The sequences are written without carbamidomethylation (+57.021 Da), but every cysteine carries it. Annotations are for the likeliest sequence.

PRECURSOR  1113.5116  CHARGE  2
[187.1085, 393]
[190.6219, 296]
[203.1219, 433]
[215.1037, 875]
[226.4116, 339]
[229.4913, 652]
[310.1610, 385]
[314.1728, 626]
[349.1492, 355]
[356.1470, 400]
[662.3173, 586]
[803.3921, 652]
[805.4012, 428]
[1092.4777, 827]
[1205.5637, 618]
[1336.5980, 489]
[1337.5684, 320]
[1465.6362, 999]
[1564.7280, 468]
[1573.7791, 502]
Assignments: a2 (187.1085) | b2 (215.1037) | b3 (314.1728) | b6 (662.3173) | y5 (803.3921) | y7 (1092.4777) | y8 (1205.5637) | y9 (1336.5980) | y10 (1465.6362)
Putative peptide: DVVSNFVEMLCEGK[+226.0776]MNK
Confidence: high, 85%
Not ruled out: none
Monoisotopic mass: 2224.9989 Da
Error: +4.4 ppm
Explained intensity: 57%
Backbone bonds with an ion: 8 of 16
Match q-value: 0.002

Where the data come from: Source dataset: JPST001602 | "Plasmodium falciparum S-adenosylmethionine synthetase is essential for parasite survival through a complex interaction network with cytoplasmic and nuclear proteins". Sample conditions: organism: Plasmodium falciparum; strain: NF54; extract: streptavidin pull-down of biotinylated proteins; method: nanoLC-MS/MS Orbitrap Exploris 480 DDA positive mode. The sample was digested using trypsin. These are HCD spectra.